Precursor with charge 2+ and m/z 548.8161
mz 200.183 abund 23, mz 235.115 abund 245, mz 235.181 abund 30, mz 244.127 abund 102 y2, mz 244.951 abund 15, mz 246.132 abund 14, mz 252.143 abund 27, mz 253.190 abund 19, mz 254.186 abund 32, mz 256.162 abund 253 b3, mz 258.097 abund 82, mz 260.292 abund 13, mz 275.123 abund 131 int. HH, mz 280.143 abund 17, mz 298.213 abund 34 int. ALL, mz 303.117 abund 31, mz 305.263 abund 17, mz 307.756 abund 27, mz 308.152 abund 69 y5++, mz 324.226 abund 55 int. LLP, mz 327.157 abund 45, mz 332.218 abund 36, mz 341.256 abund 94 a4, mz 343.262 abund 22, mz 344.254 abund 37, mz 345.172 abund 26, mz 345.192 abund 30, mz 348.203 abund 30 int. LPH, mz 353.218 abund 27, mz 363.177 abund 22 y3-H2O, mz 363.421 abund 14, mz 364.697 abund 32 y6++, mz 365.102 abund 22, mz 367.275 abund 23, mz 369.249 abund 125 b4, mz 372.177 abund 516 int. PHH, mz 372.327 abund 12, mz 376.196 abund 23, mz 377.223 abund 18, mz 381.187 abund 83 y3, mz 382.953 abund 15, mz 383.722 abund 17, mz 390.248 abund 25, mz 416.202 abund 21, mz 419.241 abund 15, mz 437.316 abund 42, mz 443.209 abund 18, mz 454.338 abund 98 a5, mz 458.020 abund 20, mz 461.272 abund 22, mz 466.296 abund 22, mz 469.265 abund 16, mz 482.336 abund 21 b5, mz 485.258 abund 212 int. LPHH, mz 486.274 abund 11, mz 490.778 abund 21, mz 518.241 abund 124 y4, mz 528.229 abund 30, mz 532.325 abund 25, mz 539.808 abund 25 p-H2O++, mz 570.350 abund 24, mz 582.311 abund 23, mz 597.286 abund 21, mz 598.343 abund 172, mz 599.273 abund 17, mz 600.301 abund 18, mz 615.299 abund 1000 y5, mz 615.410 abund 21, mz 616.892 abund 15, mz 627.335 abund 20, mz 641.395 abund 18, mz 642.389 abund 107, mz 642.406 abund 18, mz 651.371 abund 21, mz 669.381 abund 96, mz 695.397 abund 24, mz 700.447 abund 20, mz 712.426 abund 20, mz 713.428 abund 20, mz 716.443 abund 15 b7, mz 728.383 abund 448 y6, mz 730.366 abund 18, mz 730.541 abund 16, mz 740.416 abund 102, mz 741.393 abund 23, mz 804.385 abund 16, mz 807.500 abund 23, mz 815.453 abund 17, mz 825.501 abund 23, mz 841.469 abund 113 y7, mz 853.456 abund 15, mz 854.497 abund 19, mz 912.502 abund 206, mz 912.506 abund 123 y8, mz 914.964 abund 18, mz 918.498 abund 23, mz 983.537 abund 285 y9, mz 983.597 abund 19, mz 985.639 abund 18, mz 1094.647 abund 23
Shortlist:
#1 IAALLPHHPQ [0.99]
PTMs: none
Share of listed intensity explained: 62%
Bond coverage: 8 of 9
Species: Caulobacter vibrioides
Precursor neutral mass: 1095.618 Da
Specificity: one end was not made by the enzyme

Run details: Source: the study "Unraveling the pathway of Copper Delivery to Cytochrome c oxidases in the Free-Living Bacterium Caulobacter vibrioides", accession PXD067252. The sample is from Caulobacter vibrioides NA1000. Sample details: strain: NA1000; material: whole cells. The protease here was trypsin. The measurements were made on timsTOF Pro.